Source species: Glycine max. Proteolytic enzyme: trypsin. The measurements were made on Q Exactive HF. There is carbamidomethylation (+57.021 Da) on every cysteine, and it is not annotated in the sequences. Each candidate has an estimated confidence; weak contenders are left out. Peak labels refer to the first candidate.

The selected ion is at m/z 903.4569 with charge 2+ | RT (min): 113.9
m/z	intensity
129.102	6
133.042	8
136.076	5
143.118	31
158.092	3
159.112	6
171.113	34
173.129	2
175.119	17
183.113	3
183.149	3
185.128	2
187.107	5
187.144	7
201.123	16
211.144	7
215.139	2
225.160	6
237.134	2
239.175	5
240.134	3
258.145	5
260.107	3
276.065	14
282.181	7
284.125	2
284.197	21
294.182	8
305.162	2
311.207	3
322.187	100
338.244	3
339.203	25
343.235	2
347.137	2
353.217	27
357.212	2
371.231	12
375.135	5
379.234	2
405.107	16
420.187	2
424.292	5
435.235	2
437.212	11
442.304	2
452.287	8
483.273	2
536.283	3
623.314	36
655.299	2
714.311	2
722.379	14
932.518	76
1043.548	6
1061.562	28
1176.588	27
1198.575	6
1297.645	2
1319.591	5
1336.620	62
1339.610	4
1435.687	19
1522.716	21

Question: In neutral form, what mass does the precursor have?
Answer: 1804.899 Da, calculated as (m/z − 1.00728) × 2.

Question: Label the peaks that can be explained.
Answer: imm. C(cam) = 133.042; a2 = 143.118; y1-NH3 = 158.092; internal SV-CO = 159.112; b2 = 171.113; internal LS-CO = 173.129; y1 = 175.119; internal LS-H2O = 183.113; internal PL-CO = 183.149; internal SV = 187.107; internal LS = 201.123; internal PL = 211.144; internal VC = 260.107; internal CD = 276.065; b3 = 284.197; y2-NH3 = 305.162; y2 = 322.187; a4 = 343.235; internal SVC = 347.137; b4-H2O = 353.217; b4 = 371.231; internal VCD = 375.135; internal CDE = 405.107; y3-NH3 = 420.187; y3 = 437.212; b5-H2O = 452.287; y4 = 536.283; y5 = 623.314; y6 = 722.379; y8 = 932.518; y9-H2O = 1043.548; y9 = 1061.562; y10 = 1176.588; y11-NH3 = 1319.591; y11 = 1336.620; y12 = 1435.687; y13 = 1522.716

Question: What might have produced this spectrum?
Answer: GILSVCDEPLVSVDFR
Match confidence: high, 99%
Other possibilities: none in contention

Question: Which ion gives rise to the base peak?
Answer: At m/z 322.187 the ion is y2, which denotes the last 2 residues (FR), charge 1+.

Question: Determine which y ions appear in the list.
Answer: y1, y2, y3, y4, y5, y6, y8, y9, y10, y11, y12 and y13.

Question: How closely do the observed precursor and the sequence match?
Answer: The deviation from the calculated m/z of 903.4587 is -2.0 ppm.